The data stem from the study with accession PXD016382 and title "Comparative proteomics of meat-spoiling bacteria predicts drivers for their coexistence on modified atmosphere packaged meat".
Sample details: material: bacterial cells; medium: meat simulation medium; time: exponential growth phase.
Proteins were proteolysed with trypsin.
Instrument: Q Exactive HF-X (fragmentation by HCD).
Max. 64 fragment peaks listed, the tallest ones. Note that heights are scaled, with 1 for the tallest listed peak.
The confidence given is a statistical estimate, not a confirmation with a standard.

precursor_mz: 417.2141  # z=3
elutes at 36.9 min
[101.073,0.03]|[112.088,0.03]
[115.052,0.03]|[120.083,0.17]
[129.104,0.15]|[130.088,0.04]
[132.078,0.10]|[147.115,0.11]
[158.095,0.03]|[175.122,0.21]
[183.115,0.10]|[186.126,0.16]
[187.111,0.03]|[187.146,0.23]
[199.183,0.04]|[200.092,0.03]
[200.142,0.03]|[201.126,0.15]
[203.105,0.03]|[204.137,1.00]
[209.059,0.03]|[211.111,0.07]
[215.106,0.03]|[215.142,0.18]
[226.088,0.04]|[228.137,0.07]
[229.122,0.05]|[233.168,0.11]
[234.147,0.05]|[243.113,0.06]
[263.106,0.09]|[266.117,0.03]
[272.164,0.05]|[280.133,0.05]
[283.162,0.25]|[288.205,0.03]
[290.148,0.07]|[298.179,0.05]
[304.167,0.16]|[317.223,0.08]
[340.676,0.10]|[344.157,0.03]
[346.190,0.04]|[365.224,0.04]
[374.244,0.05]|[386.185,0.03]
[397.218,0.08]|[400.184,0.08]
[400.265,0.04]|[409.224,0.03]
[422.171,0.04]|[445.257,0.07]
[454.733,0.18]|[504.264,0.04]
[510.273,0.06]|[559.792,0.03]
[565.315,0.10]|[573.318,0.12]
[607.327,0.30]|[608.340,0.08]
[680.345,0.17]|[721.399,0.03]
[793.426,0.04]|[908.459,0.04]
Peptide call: NQVDIDFKDR
Conf.: confident
Other contenders: nothing close
Share of listed intensity explained: 27%
Cleavages seen: 7 of 9
Stretches of unproven order: N1-Q2, F7-K8
Annotation: immonium Q 101.073, immonium R-NH3 112.088, immonium F 120.083, y1-NH3 158.095, y1 175.122, b2-NH3 226.088, b2 243.113, y4^2 283.162, y2 290.148, y5^2 340.676, y6^2 397.218, y7^2 454.733, y8^2 504.264, y4 565.315, y5 680.345, y6 793.426, y7 908.459